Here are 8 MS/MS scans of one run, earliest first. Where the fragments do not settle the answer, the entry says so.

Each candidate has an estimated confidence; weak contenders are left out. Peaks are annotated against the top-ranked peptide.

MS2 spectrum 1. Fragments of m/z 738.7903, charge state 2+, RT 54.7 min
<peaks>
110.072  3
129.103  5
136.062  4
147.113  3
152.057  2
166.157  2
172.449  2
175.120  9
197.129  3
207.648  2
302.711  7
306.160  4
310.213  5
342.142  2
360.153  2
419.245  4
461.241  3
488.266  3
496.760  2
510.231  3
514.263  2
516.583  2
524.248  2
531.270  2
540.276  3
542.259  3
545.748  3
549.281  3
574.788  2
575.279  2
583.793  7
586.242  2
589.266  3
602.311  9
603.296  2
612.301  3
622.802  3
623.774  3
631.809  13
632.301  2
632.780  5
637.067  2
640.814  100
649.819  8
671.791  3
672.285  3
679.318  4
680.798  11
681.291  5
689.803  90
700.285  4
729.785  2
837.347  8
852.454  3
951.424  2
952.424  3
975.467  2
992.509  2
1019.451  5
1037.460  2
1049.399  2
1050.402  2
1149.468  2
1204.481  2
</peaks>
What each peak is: 175.120 is y1, 306.160 is y2, 419.245 is y3, 586.242 is y4, 700.285 is y5, 837.347 is y6, 360.153 is b5, 488.266 is y4-H3PO4, 602.311 is y5-H3PO4, 852.454 is y7-H3PO4, 1019.451 is y8-H3PO4, 510.231 is y8-H3PO4++, 545.748 is y9-H3PO4++, 589.266 is y10-H3PO4++, 632.780 is y11-H3PO4++, 342.142 is b5-H2O, 542.259 is b7-H3PO4, 679.318 is b8-H3PO4, 1204.481 is b12-H3PO4, 689.803 is parent-H3PO4++, 729.785 is parent-H2O++, 110.072 is Imm-H
Plausible peptides:
* GGSSAS(ph)LHNS(ph)LMR | 0.99
Modifications: phosphorylation on S6 and phosphorylation on S10
Backbone bonds with an ion: 7 of 12
Protein: Sodium/potassium/calcium exchanger 2 (SLC24A2, Q9UI40)

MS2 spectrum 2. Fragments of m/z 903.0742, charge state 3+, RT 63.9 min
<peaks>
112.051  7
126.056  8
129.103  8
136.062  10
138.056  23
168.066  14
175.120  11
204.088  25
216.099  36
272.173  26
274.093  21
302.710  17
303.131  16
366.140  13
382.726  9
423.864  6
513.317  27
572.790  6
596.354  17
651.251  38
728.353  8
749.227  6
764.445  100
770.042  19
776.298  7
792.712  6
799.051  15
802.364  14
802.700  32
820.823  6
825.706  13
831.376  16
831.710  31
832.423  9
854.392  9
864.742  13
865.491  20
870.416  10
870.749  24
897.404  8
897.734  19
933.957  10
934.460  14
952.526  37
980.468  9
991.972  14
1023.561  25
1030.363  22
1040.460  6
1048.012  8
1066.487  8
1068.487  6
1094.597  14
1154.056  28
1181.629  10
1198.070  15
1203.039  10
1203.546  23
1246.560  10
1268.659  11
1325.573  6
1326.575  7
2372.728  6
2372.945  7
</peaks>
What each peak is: 175.120 is y1, 513.317 is y4, 572.790 is y10++, 728.353 is y13++, 1040.460 is y18++, 802.364 is y21+++, 1246.560 is y22++, 831.376 is y22+++, 216.099 is b2, 303.131 is b3, 933.957 is y17-H3PO4++, 1048.012 is y19-H3PO4++, 1154.056 is y21-H3PO4++, 870.416 is parent-H3PO4+++, 897.404 is parent-NH3+++, 802.700 is y21+++ 13C, 831.710 is y22+++ 13C, 870.749 is parent-H3PO4+++ 13C, 897.734 is parent-NH3+++ 13C, 934.460 is y17-H3PO4++ 13C
Plausible peptides:
* TNSPDLDTQS(ph)LSHSSGTDRDPLQR | 0.50
* TNSPDLDT(ph)QSLSHSSGTDRDPLQR | 0.35
The site of the modification is ambiguous.
Protein: Actin-binding LIM protein 2 (ABLIM2, Q6H8Q1)

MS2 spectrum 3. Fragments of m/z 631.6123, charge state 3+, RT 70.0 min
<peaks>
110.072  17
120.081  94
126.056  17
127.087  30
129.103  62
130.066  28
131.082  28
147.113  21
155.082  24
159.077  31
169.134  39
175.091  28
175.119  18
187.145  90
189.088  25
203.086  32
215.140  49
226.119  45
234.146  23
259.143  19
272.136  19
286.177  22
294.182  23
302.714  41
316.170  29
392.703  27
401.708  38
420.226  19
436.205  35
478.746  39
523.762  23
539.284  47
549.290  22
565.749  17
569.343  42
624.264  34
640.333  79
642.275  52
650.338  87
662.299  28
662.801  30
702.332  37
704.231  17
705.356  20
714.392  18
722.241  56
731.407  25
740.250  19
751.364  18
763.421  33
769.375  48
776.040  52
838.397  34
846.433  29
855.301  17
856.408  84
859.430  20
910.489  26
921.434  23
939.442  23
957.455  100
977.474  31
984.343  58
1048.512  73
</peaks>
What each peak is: 147.113 is y1, 294.182 is y2, 539.284 is y5, 640.333 is y6, 769.375 is y7, 856.408 is y8, 957.455 is y9, 159.077 is b2, 740.250 is b7, 129.103 is y1-H2O, 751.364 is y7-H2O, 642.275 is b7-H3PO4, 722.241 is b7-H2O, 838.397 is b9-H3PO4, 939.442 is b10-H3PO4, 131.082 is a2, 120.081 is Imm-F
Plausible peptides:
* SAES(ph)PTSPVTSETGSTFK | 0.80
* SAESPTS(ph)PVTSETGSTFK | 0.10
* SAESPT(ph)SPVTSETGSTFK | 0.05
The site of the modification is ambiguous.
Protein: A-kinase anchor protein 12 (AKAP12, Q02952)

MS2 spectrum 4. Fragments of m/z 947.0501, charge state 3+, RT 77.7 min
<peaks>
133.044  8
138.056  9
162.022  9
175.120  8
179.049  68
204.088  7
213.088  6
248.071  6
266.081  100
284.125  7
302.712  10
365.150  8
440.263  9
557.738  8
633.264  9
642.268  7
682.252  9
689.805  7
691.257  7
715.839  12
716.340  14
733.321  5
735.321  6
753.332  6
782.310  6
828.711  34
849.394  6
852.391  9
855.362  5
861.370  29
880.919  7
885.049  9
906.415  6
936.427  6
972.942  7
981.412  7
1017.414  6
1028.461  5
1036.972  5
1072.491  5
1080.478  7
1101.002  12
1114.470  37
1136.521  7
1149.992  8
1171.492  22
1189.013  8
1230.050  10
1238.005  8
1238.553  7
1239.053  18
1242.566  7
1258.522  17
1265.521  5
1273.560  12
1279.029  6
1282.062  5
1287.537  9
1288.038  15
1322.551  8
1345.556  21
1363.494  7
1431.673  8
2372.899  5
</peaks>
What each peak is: 179.049 is y1, 266.081 is y2, 365.150 is y3, 1017.414 is y9, 1114.470 is y10, 557.738 is y10++, 1171.492 is y11, 1258.522 is y12, 1345.556 is y13, 753.332 is b6, 691.257 is b12++, 1238.005 is b23++, 1287.537 is b24++, 248.071 is y2-H2O, 440.263 is b4-H3PO4, 735.321 is b6-H2O, 1363.494 is b12-H2O, 642.268 is b12-H3PO4++, 682.252 is b12-H2O++, 782.310 is b14-H2O++, 1189.013 is b23-H3PO4++, 1238.553 is b24-H3PO4++, 1279.029 is b24-NH3++, 1282.062 is b25-H3PO4++, 1322.551 is b25-NH3++, 133.044 is Imm-C(cam), 1239.053 is b24-H3PO4++ 13C, 1288.038 is b24++ 13C
Plausible peptides:
* SRT(ph)LSQS(ph)SESGTLSSGPPGHTMEVSC(cam) | 0.15
* SRT(ph)LSQSSES(ph)GTLSSGPPGHTMEVSC(cam) | 0.10
* S(ph)RTLSQS(ph)SESGTLSSGPPGHTMEVSC(cam) | 0.10
* SRT(ph)LSQSS(ph)ESGTLSSGPPGHTMEVSC(cam) | 0.10
The site of the modification is ambiguous.

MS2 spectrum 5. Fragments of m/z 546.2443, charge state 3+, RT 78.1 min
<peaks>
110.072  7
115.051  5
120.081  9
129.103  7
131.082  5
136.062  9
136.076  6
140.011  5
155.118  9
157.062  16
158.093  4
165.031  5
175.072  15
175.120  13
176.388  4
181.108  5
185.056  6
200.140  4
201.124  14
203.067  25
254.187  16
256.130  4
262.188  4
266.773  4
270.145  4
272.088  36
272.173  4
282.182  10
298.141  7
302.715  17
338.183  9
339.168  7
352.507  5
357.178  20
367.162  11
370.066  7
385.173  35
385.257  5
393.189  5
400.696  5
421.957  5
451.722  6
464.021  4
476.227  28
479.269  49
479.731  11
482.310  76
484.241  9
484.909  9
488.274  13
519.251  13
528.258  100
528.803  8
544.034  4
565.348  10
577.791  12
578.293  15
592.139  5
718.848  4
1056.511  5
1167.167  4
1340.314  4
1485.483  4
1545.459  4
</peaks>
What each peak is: 175.120 is y1, 385.257 is y3, 482.310 is y4, 400.696 is y6++, 479.731 is y8++, 528.258 is y9++, 577.791 is y10++, 203.067 is b2, 370.066 is b3, 158.093 is y1-NH3, 565.348 is y5-H3PO4, 479.269 is y9-H3PO4++, 519.251 is y9-H2O++, 528.803 is y10-H3PO4++, 185.056 is b2-H2O, 272.088 is b3-H3PO4, 385.173 is b4-H3PO4, 484.241 is b5-H3PO4, 175.072 is a2, 256.130 is internal PGT, 393.189 is internal PGTH, 110.072 is Imm-H, 578.293 is y10++ 13C
Plausible peptides:
* SDS(ph)LVPGTHT(ph)PPIR | 0.85
* S(ph)DSLVPGTHT(ph)PPIR | 0.10
The site of the modification is ambiguous.
Modifications: phosphorylation on S3 and phosphorylation on T10
Backbone bonds with an ion: 9 of 13
Protein: Phosphatase and actin regulator 1 (PHACTR1, Q9C0D0)

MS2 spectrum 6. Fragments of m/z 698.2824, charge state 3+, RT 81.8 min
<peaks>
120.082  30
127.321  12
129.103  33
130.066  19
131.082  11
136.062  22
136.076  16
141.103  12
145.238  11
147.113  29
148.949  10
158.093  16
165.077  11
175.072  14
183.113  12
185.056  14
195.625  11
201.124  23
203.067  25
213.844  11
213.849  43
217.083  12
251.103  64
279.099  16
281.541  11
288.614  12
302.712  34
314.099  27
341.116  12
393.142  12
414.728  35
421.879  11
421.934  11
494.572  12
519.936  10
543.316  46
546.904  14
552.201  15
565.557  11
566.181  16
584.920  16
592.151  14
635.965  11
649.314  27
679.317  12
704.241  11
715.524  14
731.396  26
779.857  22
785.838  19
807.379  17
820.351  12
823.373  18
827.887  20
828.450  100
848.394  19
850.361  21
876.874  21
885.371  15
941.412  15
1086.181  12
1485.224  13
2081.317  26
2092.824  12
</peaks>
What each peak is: 147.113 is y1, 543.316 is y5, 731.396 is y7, 828.450 is y8, 414.728 is y8++, 203.067 is b2, 129.103 is y1-H2O, 185.056 is b2-H2O, 314.099 is b3-H2O, 175.072 is a2, 2092.824 is parent, 120.082 is Imm-F
Plausible peptides:
* DSESSNDDTS(ph)FPSTPEGIK | 0.25
* DSESSNDDT(ph)SFPSTPEGIK | 0.20
* DSESS(ph)NDDTSFPSTPEGIK | 0.20
* DSES(ph)SNDDTSFPSTPEGIK | 0.15
The site of the modification is ambiguous.
Protein: Reticulon-4 (RTN4, Q9NQC3)

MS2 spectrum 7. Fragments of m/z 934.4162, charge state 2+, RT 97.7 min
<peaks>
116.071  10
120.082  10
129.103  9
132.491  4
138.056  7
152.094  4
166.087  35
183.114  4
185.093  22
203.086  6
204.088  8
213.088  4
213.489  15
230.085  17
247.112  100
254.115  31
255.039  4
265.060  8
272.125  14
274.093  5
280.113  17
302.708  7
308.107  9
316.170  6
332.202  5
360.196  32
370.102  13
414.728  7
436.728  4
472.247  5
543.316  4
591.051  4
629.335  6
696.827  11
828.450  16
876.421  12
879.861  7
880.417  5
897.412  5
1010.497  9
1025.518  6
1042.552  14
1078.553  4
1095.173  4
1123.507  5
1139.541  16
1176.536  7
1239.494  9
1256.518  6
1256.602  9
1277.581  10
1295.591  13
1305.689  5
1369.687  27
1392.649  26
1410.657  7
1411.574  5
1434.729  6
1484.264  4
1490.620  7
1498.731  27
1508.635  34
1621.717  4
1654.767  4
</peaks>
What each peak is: 116.071 is y1, 370.102 is y3, 1239.494 is y10, 1411.574 is y12, 1508.635 is y13, 1621.717 is y14, 247.112 is b2, 360.196 is b3, 629.335 is b6, 1256.602 is b11, 1369.687 is b12, 1498.731 is b13, 185.093 is y2-H3PO4, 265.060 is y2-H2O, 272.125 is y3-H3PO4, 1410.657 is y13-H3PO4, 1490.620 is y13-H2O, 183.114 is b2-CH4SO, 1305.689 is b12-CH4SO, 1434.729 is b13-CH4SO, 332.202 is a3, 255.039 is internal SS(ph)
Plausible peptides:
* VM(ox)IPTAPHTEYIESS(ph)P | 0.98
Modifications: oxidation on M2 and phosphorylation on S15
Backbone bonds with an ion: 8 of 15
Protein: Microtubule-associated protein 6 (MAP6, Q96JE9)

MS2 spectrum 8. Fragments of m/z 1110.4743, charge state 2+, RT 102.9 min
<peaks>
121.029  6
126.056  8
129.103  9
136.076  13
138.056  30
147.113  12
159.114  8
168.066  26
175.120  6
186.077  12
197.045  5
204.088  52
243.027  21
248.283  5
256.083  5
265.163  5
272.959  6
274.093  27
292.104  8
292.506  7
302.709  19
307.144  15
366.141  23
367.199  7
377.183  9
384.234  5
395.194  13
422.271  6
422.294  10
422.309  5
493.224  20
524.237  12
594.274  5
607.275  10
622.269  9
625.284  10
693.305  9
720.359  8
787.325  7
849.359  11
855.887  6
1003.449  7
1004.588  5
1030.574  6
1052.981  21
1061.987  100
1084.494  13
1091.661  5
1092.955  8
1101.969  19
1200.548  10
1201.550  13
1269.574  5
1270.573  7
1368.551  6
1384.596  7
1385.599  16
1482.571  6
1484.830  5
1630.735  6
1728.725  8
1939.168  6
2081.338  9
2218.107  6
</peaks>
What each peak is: 147.113 is y1, 307.144 is y2, 493.224 is y3, 622.269 is y4, 1200.548 is y10, 1482.571 is y12, 395.194 is b4, 524.237 is b5, 625.284 is b6, 129.103 is y1-H2O, 1269.574 is y11-H3PO4, 1384.596 is y12-H3PO4, 377.183 is b4-H2O, 607.275 is b6-H2O, 720.359 is b7-H2O, 367.199 is a4, 1101.969 is parent-NH3++, 1201.550 is y10 13C, 1270.573 is y11-H3PO4 13C
Plausible peptides:
* (pyro)-QPSVETLDS(ph)PTGSHVEWC(cam)K | 0.95
Modifications: cyclisation to pyroglutamate on the N-terminus, phosphorylation on S9 and carbamidomethylation on C18
Backbone bonds with an ion: 9 of 18
Protein: Phosphatidylinositol-3-phosphate phosphatase MTMR1 (MTMR1, Q13613)

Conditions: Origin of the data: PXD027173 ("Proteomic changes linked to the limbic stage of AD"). Taxonomy: Homo sapiens. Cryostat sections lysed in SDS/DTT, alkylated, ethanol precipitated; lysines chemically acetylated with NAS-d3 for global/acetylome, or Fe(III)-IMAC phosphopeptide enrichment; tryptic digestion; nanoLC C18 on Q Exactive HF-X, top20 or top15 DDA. Sample details: material: brain tissue, perirhinal cortex; clinical group: Alzheimer's disease (Braak stage III-IV); extract: Fe(III)-IMAC phosphopeptide enrichment. Protein digestion was performed with trypsin. Ions fragmented via HCD.